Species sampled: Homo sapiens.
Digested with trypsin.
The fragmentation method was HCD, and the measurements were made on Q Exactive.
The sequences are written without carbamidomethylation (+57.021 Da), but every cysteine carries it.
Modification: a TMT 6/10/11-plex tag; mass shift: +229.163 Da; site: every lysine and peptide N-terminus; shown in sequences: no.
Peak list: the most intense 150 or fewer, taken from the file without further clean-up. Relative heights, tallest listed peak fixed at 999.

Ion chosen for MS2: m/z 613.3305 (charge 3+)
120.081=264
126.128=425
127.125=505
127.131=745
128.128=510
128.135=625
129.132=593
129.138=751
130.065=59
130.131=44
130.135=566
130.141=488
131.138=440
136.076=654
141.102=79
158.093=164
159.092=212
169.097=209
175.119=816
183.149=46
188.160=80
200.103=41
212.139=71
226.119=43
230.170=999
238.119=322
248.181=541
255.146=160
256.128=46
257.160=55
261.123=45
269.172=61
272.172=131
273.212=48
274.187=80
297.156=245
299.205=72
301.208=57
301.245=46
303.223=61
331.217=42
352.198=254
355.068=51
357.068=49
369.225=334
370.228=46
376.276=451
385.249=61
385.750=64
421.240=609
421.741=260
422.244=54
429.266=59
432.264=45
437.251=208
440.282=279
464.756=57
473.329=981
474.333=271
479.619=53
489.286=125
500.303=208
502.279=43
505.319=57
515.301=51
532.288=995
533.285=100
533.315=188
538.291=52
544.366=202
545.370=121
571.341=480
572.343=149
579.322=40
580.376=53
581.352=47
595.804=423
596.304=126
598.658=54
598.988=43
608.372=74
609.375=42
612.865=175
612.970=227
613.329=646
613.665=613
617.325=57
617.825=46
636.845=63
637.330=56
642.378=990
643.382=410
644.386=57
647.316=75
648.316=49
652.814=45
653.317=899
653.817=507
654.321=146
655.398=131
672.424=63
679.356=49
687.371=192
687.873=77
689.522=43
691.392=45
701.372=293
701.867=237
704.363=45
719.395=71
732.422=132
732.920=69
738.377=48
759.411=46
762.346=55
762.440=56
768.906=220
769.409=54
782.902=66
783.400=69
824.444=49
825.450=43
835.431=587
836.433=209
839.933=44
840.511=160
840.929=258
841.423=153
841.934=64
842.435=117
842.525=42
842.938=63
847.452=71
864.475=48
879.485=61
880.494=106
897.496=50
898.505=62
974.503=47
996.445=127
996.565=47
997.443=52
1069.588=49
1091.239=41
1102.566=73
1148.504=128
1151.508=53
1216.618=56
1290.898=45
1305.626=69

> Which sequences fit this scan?
TTTWQRPTAEYVR [0.99]

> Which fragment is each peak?
175.12 = y1, 274.19 = y2, 437.25 = y3, 637.33 = y5, 738.38 = y6, 835.43 = y7, 331.22 = b1, 432.26 = b2, 533.32 = b3, 719.40 = b4, 847.45 = b5, 502.28 = b6^2, 636.85 = b9^2, 701.37 = b10^2, 782.90 = b11^2, 158.09 = y1-17, 257.16 = y2-17, 974.50 = y8-17, 1102.57 = y9-17, 515.30 = b3-18, 303.22 = a1, 505.32 = a3, 613.33 = precursor^3, 136.08 = imm. Y, 159.09 = imm. W, 230.17 = intact tag, 126.13 = reporter ion, 127.13 = reporter ion, 127.13 = reporter ion, 128.13 = reporter ion, 128.14 = reporter ion, 129.13 = reporter ion, 129.14 = reporter ion, 130.13 = reporter ion, 130.14 = reporter ion, 130.14 = reporter ion, 131.14 = reporter ion, 613.67 = precursor^3 M+1, 783.40 = b11^2 M+1, 836.43 = y7 M+1